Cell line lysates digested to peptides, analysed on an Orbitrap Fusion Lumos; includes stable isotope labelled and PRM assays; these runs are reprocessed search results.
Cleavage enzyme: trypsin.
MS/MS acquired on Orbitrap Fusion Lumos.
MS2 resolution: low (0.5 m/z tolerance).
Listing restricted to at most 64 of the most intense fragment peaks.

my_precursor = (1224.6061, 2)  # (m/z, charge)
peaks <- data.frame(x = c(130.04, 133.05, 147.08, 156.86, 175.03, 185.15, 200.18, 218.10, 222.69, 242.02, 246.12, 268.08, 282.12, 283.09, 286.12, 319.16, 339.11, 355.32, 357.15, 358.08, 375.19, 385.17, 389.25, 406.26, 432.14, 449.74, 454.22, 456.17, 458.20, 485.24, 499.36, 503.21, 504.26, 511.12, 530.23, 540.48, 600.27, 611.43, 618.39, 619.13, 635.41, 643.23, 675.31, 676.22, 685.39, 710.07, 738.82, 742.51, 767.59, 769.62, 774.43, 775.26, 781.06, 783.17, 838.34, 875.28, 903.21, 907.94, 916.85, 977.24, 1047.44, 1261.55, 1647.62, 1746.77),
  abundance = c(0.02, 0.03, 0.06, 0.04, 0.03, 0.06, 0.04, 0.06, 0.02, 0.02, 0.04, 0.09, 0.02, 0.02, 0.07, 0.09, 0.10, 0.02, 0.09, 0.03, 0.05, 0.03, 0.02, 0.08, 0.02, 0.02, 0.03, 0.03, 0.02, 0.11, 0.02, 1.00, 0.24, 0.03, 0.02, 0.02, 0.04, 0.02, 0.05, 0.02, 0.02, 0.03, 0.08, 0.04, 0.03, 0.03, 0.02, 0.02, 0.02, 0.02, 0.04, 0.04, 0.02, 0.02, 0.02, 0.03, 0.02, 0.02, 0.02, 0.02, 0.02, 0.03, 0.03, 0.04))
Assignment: TTGEGTSLRGDINVC(+57.02)IVGDPSTAK (prob. 99%)
Modified residues: carbamidomethylation on C15
Elemental formula: C100H170N30O39S
Error: +0.6 ppm
Explained intensity: 59%
Backbone bonds with an ion: 9 of 23
Stretches of unproven order: T1-S7, L8-I16
Peak labels: y5+ 503.21; y5+ 13C 504.26; y5-H2O+ 485.24; y3+ 319.16; y4+ 406.26; y7+ 675.31; y2+ 218.10; b2-H2O+ 185.15; y1+ 147.08; y6+ 618.39; y6-H2O+ 600.27; y8+ 774.43; y2-H2O+ 200.18; y7+ 13C 676.22; a2+ 175.03; y1-NH3+ 130.04; b3-H2O+ 242.02; y17++ 907.94